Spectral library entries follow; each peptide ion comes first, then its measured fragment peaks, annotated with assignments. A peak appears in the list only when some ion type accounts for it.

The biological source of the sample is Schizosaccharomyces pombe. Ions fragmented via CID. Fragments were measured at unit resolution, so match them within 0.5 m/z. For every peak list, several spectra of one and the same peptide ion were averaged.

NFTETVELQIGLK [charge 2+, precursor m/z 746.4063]
262.10	13	b2
317.30	19	y3
345.20	11	b3-H2O
430.40	25	y4
474.20	9	b4-H2O
558.40	33	y5
593.40	10	b5
671.40	48	y6
672.60	9	y6 iso1
674.30	31	b6-H2O
689.50	11	y12++
692.20	23	b6
693.30	13	b6 iso1
737.50	74	p-H2O++
800.50	100	y7
801.50	14	y7 iso1
803.40	14	b7-H2O
821.40	17	b7
899.50	36	y8
900.60	10	y8 iso1
916.40	14	b8-H2O
934.40	17	b8
1000.60	49	y9
1001.70	10	y9 iso1
1044.40	12	b9-H2O
1062.40	20	b9
1129.60	41	y10
1175.50	33	b10
1176.50	10	b10 iso1
1212.60	13	y11-H2O
1230.60	53	y11
1231.60	15	y11 iso1
1232.50	22	b11
1345.50	27	b12
How sure: very high

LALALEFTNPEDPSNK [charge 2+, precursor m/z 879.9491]
427.30	8	y4-H2O
445.30	74	y4
560.40	18	y5
611.40	14	b6
758.50	17	b7
768.30	7	y7-H2O
769.40	13	y7-NH3
786.40	100	y7
787.40	13	y7 iso1
788.00	7	y14++
841.40	22	b8-H2O
842.30	10	b8-H2O iso1
859.50	38	b8
900.40	67	y8
901.50	12	y8 iso1
955.50	22	b9-H2O
973.50	55	b9
974.40	13	b9 iso1
1001.50	27	y9
1130.50	7	y10-H2O
1148.50	37	y10
1149.50	10	y10 iso1
1199.50	21	b11
1277.50	26	y11
1296.60	12	b12-H2O
1314.50	100	b12
1315.60	18	b12 iso1
1390.60	11	y12
1612.70	14	b15
How sure: very high

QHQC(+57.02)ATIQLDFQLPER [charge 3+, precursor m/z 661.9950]
401.30	79	y3
402.40	12	y3 iso1
475.50	13	b8-H2O++
484.40	13	b8++
509.40	7	y8++
514.40	45	y4
515.30	8	y4 iso1
540.90	19	b9++
564.40	8	y9-H2O++
573.50	9	y9++
598.40	32	b10++
625.30	7	b5
642.50	21	y5
735.90	44	b12++
783.70	64	b13-H2O++
789.50	26	y6
790.50	9	y6 iso1
792.60	100	b13++
821.40	6	b7-H2O
839.40	11	b7
887.40	5	y7-NH3
904.50	40	y7
967.50	6	b8
1017.60	13	y8
1018.50	5	y8 iso1
How sure: very high

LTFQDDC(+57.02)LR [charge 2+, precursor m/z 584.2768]
175.10	5	y1
215.20	7	b2
344.30	6	b3-H2O
448.40	8	y3
468.20	14	y7-H2O++
477.30	100	y7++
490.20	6	b4
527.80	11	y8++
563.30	32	y4
564.30	7	y4 iso1
575.00	99	p-H2O++
605.30	7	b5
678.30	54	y5
679.40	8	y5 iso1
703.40	5	b6-NH3
720.50	6	b6
789.40	18	y6-NH3
790.40	6	y6-NH3 iso1
806.40	32	y6
807.30	10	y6 iso1
953.40	45	y7
954.40	20	y7 iso1
How sure: very high

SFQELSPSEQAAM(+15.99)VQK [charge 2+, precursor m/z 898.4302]
374.40	5	y3
492.20	6	b4
521.30	6	y4
577.40	5	a5
587.20	5	b5-H2O
592.40	6	y5
605.40	12	b5
663.40	10	y6
674.30	11	b6-H2O
772.40	8	b7-NH3
781.60	10	y14++
791.30	8	y7
920.60	4	y8
1086.40	5	y10-H2O
1104.50	100	y10
1105.50	27	y10 iso1
1133.60	6	b10
1191.50	77	y11
1192.60	31	y11 iso1
1204.60	10	b11
1275.50	10	b12
1276.50	9	b12 iso1
1304.50	7	y12
1305.70	5	y12 iso1
1404.60	5	b13-H2O
1422.60	10	b13
1423.60	5	b13 iso1
1632.80	4	b15-NH3
1649.60	11	b15
1650.70	14	b15 iso1
How sure: very high

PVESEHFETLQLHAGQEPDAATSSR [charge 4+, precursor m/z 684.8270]
349.20	6	y3
402.80	23	y8++
450.30	27	y4
451.20	5	y4 iso1
478.40	6	b8++
521.30	24	y5
522.30	5	y5 iso1
574.40	6	y6-H2O
592.40	20	y6
593.40	8	y6 iso1
602.20	9	b16+++
645.20	54	b17+++
649.30	14	b11++
664.00	9	y13++
707.40	9	y7
715.90	25	b19+++
739.70	24	b20+++
763.30	11	b21+++
774.60	8	b13++
786.40	7	y8-H2O
804.40	30	y8
805.30	9	y8 iso1
847.70	32	y23+++
880.80	8	y24+++
891.70	7	y17++
902.70	19	b16++
967.20	100	b17++
1073.30	16	b19++
1108.70	10	b20++
How sure: very high